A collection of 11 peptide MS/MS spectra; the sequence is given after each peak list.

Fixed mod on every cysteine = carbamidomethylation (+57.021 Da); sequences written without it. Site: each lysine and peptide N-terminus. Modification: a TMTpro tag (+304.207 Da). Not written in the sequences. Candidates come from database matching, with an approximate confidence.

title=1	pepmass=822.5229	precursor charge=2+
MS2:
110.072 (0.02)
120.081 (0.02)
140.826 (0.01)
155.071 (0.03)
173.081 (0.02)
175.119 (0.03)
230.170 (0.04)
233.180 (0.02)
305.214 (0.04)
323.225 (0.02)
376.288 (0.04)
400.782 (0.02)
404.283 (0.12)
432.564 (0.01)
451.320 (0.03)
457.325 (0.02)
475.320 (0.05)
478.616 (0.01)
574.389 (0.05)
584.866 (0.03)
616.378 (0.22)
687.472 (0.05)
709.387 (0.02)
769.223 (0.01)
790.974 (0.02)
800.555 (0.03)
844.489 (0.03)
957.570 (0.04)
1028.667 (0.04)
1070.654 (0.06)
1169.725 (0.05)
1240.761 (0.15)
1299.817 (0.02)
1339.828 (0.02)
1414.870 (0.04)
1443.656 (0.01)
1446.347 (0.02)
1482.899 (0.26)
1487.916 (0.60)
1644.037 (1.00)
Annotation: 175.12 (y1) | 305.21 (whole tag) | 376.29 (a1) | 404.28 (b1) | 475.32 (b2) | 574.39 (b3) | 616.38 (y6) | 687.47 (b4) | 800.56 (b5) | 844.49 (y8) | 957.57 (y9) | 1028.67 (b7) | 1070.65 (y10) | 1169.73 (y11) | 1240.76 (y12) | 1299.82 (b10) | 1644.04 (prec)
ID: VAVLLLDSALLGR (99%)
Formula: C69[13C]7H135N17[15N]2O20
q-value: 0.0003
Protein: RRP12-like protein (RRP12, A0A9F2N100)

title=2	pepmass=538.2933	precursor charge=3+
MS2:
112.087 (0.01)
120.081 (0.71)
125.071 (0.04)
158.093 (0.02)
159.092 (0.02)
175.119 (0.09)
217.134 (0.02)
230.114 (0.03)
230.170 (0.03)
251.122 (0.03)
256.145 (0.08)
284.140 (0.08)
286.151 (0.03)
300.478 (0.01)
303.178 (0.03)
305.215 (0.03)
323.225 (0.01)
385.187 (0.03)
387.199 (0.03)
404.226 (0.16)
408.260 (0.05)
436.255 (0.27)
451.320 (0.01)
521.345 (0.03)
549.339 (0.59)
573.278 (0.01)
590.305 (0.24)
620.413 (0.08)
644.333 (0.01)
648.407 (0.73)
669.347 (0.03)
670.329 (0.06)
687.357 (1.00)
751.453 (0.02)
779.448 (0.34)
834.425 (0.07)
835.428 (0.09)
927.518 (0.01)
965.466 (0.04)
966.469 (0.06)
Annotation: 112.09 (imm. R-NH3) | 120.08 (imm. F) | 158.09 (y1-NH3) | 159.09 (imm. W) | 175.12 (y1) | 230.11 (internal-TQ) | 256.15 (internal-PW-CO) | 284.14 (internal-PW) | 286.15 (y2-NH3) | 303.18 (y2) | 305.22 (whole tag) | 385.19 (internal-PWT) | 387.20 (y3-NH3) | 404.23 (y3) | 408.26 (a1) | 436.26 (b1) | 521.35 (a2) | 549.34 (b2) | 573.28 (y4-NH3) | 590.31 (y4) | 620.41 (a3) | 648.41 (b3) | 669.35 (y5-H2O) | 670.33 (y5-NH3) | 687.36 (y5) | 751.45 (a4) | 779.45 (b4) | 834.43 (y6) | 965.47 (y7)
ID: MLVMFPWTQR (99%)
Formula: C69[13C]7H118N16[15N]2O16S2
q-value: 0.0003
Protein: Hemoglobin subunit beta-2-like (LOC103064415, A0A9F2WLS5)

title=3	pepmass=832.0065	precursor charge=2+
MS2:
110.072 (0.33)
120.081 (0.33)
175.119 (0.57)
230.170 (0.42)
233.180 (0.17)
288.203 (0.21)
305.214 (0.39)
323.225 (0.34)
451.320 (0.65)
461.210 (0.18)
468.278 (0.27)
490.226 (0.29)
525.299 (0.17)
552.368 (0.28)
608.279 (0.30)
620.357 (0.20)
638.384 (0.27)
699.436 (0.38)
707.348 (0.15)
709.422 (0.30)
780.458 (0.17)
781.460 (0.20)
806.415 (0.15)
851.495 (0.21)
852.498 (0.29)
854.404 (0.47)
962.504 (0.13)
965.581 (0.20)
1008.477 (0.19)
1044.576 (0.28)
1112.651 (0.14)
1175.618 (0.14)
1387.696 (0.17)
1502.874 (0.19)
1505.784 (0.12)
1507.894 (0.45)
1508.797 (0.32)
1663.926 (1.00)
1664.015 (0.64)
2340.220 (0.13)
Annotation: 120.08 (imm. F) | 305.21 (whole tag) | 451.32 (y1) | 468.28 (b1) | 525.30 (b2) | 552.37 (y2) | 638.38 (b3) | 699.44 (y3) | 709.42 (b4) | 780.46 (b5) | 851.50 (b6)
ID: YGLAAAIFTK (99%)
Formula: C67[13C]14H129N13[15N]4O19
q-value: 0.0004
Protein: aldehyde dehydrogenase (NAD(+)) (ALDH2, A0A9F2R1N7)

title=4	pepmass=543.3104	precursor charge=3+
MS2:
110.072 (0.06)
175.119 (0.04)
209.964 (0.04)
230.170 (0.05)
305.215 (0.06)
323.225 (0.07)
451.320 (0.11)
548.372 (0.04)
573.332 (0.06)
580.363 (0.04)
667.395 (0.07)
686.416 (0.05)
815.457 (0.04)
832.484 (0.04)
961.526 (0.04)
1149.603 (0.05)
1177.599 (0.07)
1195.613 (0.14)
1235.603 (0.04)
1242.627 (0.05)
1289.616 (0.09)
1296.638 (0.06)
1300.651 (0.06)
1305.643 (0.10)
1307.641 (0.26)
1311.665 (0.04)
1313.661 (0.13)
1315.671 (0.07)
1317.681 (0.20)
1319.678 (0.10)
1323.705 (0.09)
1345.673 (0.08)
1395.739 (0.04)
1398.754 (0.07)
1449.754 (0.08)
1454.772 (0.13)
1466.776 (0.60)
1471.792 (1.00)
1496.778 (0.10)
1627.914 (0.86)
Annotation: 305.22 (whole tag) | 451.32 (y1) | 573.33 (b2-NH3) | 580.36 (y2) | 667.40 (y3) | 686.42 (b3-NH3) | 815.46 (b4-NH3) | 832.48 (b4) | 961.53 (b5) | 1149.60 (a7) | 1177.60 (b7) | 1627.91 (prec)
ID: ERLEESEK (90%)
Formula: C57[13C]14H120N14[15N]4O24
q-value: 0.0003
Protein: Kinesin-like protein KIF13B isoform X1 (LOC103067936, A0A9F2WCH8)

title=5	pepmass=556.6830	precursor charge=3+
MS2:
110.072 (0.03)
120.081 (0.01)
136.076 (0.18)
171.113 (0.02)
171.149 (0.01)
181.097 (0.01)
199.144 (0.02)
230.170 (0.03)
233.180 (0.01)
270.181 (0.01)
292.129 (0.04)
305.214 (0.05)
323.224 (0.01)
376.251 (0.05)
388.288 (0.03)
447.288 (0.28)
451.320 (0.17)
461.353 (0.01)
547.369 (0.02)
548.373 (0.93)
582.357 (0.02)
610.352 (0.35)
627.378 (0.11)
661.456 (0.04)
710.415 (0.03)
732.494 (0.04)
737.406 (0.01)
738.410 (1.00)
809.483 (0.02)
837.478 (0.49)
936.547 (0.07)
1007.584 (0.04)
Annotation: 136.08 (imm. Y) | 171.11 (internal-VA) | 171.15 (internal-VV-CO) | 199.14 (internal-VV) | 270.18 (internal-VVA) | 292.13 (internal-YQ) | 305.21 (whole tag) | 376.25 (b1) | 447.29 (b2) | 451.32 (y1) | 548.37 (y2) | 582.36 (a3) | 610.35 (b3) | 661.46 (y3) | 710.42 (a4) | 732.49 (y4) | 738.41 (b4) | 809.48 (a5) | 837.48 (b5) | 936.55 (b6) | 1007.58 (b7)
ID: AAYQVVALPK (99%)
Formula: C66[13C]14H132N14[15N]4O19
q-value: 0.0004
Protein: 2-iminobutanoate/2-iminopropanoate deaminase (RIDA, A0A9F2QW89)

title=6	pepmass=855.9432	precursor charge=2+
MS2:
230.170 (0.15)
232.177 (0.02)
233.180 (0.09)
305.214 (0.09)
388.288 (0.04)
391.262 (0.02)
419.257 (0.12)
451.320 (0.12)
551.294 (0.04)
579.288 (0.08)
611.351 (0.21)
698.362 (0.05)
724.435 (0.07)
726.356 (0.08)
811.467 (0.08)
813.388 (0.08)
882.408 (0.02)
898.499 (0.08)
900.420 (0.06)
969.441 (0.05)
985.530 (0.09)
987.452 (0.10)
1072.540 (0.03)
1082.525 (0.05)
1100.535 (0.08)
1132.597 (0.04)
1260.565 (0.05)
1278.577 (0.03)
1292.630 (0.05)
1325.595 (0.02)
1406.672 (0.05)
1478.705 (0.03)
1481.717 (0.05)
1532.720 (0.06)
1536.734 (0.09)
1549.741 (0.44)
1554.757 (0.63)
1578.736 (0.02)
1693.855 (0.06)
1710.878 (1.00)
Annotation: 305.21 (whole tag) | 391.26 (a1) | 419.26 (b1) | 451.32 (y1) | 551.29 (a2) | 579.29 (b2) | 611.35 (y2) | 698.36 (a3) | 724.44 (y3) | 726.36 (b3) | 811.47 (y4) | 813.39 (b4) | 882.41 (b5-H2O) | 898.50 (y5) | 900.42 (b5) | 969.44 (b6-H2O) | 985.53 (y6) | 987.45 (b6) | 1072.54 (a7) | 1082.53 (b7-H2O) | 1100.54 (b7) | 1132.60 (y7) | 1260.57 (b8) | 1292.63 (y8) | 1710.88 (prec)
ID: NCFSSSICK (99%)
Formula: C60[13C]14H121N15[15N]4O22S2
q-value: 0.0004
Protein: Phospholipase A2 inhibitor LNF2-like (LOC103065631, A0A9F2WIF5)

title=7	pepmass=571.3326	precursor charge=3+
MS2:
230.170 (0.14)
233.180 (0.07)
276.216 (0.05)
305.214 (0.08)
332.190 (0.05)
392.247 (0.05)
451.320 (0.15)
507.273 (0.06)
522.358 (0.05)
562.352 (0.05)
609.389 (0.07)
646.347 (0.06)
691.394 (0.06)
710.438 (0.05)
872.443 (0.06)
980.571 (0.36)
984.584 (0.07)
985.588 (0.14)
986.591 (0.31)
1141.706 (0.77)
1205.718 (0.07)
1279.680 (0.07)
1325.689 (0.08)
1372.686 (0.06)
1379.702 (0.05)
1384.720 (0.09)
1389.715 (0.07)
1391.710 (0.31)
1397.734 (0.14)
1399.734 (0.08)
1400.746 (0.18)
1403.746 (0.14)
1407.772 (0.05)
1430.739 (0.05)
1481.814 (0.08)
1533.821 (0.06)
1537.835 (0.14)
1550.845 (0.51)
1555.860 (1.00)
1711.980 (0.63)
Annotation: 305.21 (whole tag) | 332.19 (b3(2+)) | 392.25 (b1) | 451.32 (y1) | 507.27 (b2) | 522.36 (y2) | 609.39 (y3) | 646.35 (b3-NH3) | 710.44 (y4) | 872.44 (b5-NH3) | 1205.72 (y8) | 1711.98 (prec)
ID: SDRPELTSAK (90%)
Formula: C61[13C]14H128N16[15N]4O24
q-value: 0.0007
Protein: Electron transfer flavoprotein subunit alpha (ETFA, A0A9F3QTM5)

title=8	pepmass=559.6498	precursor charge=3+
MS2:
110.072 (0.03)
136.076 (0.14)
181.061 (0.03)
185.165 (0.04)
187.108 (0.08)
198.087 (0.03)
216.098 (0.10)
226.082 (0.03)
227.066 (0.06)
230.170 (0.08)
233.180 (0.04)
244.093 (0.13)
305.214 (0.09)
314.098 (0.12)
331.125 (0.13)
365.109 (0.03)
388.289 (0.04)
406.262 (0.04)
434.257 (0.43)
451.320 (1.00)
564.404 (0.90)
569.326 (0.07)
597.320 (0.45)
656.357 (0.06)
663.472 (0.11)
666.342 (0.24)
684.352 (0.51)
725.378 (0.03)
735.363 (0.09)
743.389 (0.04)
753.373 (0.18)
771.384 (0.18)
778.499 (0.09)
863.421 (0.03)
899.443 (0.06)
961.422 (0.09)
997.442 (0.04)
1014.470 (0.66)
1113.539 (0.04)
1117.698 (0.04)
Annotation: 136.08 (imm. Y) | 198.09 (internal-SQ-H2O) | 216.10 (internal-SQ) | 244.09 (internal-QD) | 305.21 (whole tag) | 331.13 (internal-SQD) | 406.26 (a1) | 434.26 (b1) | 451.32 (y1) | 564.40 (y2) | 569.33 (a2) | 597.32 (b2) | 656.36 (a3) | 663.47 (y3) | 666.34 (b3-H2O) | 684.35 (b3) | 743.39 (a4) | 753.37 (b4-H2O) | 771.38 (b4) | 778.50 (y4) | 899.44 (b5) | 997.44 (b6-NH3) | 1014.47 (b6) | 1113.54 (b7)
ID: EYSSQDVIK (99%)
Formula: C62[13C]14H123N13[15N]4O24
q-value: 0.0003
Protein: WD repeat-containing protein 1 (WDR1, A0A9F3QVT1)

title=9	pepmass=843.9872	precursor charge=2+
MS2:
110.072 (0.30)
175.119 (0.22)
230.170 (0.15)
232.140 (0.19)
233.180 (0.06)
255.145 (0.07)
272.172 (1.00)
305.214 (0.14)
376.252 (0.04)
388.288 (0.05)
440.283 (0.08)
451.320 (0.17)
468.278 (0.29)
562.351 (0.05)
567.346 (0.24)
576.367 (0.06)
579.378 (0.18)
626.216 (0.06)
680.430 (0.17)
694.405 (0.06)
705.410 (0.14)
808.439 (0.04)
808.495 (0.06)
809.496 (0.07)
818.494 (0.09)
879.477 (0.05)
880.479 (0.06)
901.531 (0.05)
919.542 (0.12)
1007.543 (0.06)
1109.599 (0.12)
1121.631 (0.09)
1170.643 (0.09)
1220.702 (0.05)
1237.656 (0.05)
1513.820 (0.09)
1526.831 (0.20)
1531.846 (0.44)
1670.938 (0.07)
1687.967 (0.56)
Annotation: 305.21 (whole tag) | 440.28 (a1) | 451.32 (y1) | 468.28 (b1) | 562.35 (y2-NH3) | 567.35 (b2) | 579.38 (y2) | 680.43 (b3) | 694.41 (y3) | 808.50 (b4) | 879.48 (y5) | 1007.54 (y6)
ID: YVLQANDQK (99%)
Formula: C63[13C]14H125N15[15N]4O22
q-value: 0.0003
Protein: Pleckstrin homology domain-containing family A member 2 (PLEKHA2, A0A9F2W822)

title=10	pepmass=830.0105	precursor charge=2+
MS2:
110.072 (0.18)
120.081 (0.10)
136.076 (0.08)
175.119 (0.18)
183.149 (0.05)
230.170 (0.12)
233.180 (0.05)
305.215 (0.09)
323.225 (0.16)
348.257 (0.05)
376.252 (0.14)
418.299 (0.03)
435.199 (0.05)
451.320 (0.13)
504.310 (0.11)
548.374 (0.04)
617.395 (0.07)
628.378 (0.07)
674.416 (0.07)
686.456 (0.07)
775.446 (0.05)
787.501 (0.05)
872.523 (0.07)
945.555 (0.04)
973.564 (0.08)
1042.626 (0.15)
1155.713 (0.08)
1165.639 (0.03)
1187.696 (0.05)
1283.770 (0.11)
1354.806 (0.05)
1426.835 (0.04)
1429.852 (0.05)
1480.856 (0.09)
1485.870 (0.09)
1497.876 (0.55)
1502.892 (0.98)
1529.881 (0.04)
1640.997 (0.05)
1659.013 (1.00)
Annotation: 175.12 (y1) | 305.22 (whole tag) | 348.26 (a1) | 376.25 (b1) | 504.31 (b2) | 617.40 (b3) | 674.42 (b4) | 686.46 (y6) | 787.50 (b5) | 872.52 (y8) | 973.56 (b7) | 1042.63 (y10) | 1155.71 (y11) | 1187.70 (b9) | 1283.77 (y12) | 1659.01 (prec)
ID: AQLGLGEITLAIR (99%)
Formula: C68[13C]7H132N18[15N]2O21
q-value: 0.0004
Protein: Tetratricopeptide repeat protein 33 isoform X1 (TTC33, A0A9F2R5V7)

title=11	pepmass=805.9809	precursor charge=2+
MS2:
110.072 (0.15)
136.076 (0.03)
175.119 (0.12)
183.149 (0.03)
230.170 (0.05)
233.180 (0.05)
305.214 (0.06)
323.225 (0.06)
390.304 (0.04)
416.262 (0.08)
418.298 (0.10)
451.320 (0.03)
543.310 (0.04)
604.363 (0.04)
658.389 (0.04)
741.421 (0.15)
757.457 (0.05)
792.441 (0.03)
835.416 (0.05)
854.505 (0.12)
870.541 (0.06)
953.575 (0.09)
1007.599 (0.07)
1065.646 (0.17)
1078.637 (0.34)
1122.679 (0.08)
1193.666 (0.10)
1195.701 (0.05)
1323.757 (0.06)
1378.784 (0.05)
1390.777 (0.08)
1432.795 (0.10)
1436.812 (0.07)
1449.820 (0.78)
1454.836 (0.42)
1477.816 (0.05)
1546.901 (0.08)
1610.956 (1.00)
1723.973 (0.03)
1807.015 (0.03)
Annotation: 110.07 (imm. H) | 175.12 (y1) | 305.21 (whole tag) | 390.30 (a1) | 416.26 (y3) | 418.30 (b1) | 604.36 (b3) | 658.39 (y5) | 741.42 (b4) | 757.46 (y6) | 854.51 (b5) | 870.54 (y7) | 953.58 (b6) | 1007.60 (y8) | 1078.64 (y9) | 1193.67 (y10) | 1195.70 (b8) | 1323.76 (b9) | 1610.96 (prec)
ID: LDAHLVLEQLR (99%)
Formula: C66[13C]7H124N18[15N]2O20
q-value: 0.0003
Protein: Myosin-11 isoform X1 (MYH11, A0A9F5IT46)

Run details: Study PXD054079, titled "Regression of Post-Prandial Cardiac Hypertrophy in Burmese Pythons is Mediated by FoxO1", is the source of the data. Organism of origin: Python bivittatus. Proteins were cut into peptides with trypsin. What were the spectra measured on? Q Exactive HF-X. Note that fragments of known charge are reported as if singly charged.